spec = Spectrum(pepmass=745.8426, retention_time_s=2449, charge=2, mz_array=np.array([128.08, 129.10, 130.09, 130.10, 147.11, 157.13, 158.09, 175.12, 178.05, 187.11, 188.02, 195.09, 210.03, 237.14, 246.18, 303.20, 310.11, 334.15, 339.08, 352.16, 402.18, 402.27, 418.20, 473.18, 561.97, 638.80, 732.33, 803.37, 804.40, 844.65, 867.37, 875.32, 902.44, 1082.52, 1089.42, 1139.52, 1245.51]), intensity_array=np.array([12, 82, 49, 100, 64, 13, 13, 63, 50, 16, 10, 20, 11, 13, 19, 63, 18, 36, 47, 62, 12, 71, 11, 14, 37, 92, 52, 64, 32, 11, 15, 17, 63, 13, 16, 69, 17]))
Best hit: DVHGDYSAEDVGVK
Conf.: near certain, 99%
Molecular formula: C63H95N17O25
Monoisotopic mass: 1489.6685 Da
Share of listed intensity explained: 52%
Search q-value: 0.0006
Peptide ends: one end was not made by the enzyme
Residues the ladder does not order: D1-V2, G4-D10
Identified fragments:
147.11 → y1
246.18 → y2
303.20 → y3
402.27 → y4
1139.52 → y11
638.80 → y12^2
352.16 → b3
1089.42 → b10
1245.51 → b12
129.10 → y1-18
130.09 → y1-17
334.15 → b3-18
187.11 → a2
195.09 → internal HG
237.14 → internal VH
310.11 → internal HGD

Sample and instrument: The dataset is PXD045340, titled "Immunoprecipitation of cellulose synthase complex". The sample was prepared from Arabidopsis thaliana. Sample conditions: material: seedlings; genotype: expressing LTi6b-GFP; treatment: control bait LTi6b-GFP; time: 10 days old; extract: GFP-Trap immunoprecipitation, on-bead trypsin digest. Enzymatic digestion was performed using trypsin. The instrument was Q Exactive, and the fragmentation method was HCD.